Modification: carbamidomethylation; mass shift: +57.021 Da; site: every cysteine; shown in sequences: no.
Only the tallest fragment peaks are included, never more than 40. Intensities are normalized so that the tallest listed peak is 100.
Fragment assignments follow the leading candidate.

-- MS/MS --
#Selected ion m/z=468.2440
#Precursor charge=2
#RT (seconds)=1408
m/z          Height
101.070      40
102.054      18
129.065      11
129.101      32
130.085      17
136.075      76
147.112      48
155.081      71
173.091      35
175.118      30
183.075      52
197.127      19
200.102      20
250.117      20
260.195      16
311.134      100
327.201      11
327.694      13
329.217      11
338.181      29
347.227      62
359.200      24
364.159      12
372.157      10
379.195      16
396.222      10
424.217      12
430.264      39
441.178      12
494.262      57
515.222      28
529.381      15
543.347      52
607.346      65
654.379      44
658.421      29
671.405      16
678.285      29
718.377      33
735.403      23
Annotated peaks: y(1) +K 147.11, y(2) +L 260.20, y(3) +S 347.23, y(4) +M(+15.99) 494.26, y(5) +L 607.35, y(6) +Q 735.40, y(1)-H2O 129.10, y(1)-NH3 130.09, y(3)-H2O 329.22, y(4)-CH4SO 430.26, y(5)-CH4SO 543.35, y(6)-CH4SO 671.41, y(6)-NH3 718.38, y(6)-H2O++ 359.20, b(2)-H2O 183.08, b(3)-H2O 311.13, b(4)-H2O 424.22, a(1) 102.05, a(2) 173.09, internal AQ 200.10, immonium Q 101.07
Sequence: EAQLM(+15.99)SLK
Confidence: near certain
PTMs: oxidation on M5; Chemical formula: C39H70N10O14S; Calculated monoisotopic mass: 934.4794 Da; Matched intensity: 61%; Bond coverage: 6 of 7; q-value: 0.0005; Source protein: Sialate O-acetylesterase (Fjoh_4232, A5FC32); Residues: 353-360; Species: Flavobacterium johnsoniae

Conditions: The origin of the sample is Flavobacterium johnsoniae UW101. Cleaved with trypsin. The peptides were measured on Orbitrap Fusion Lumos.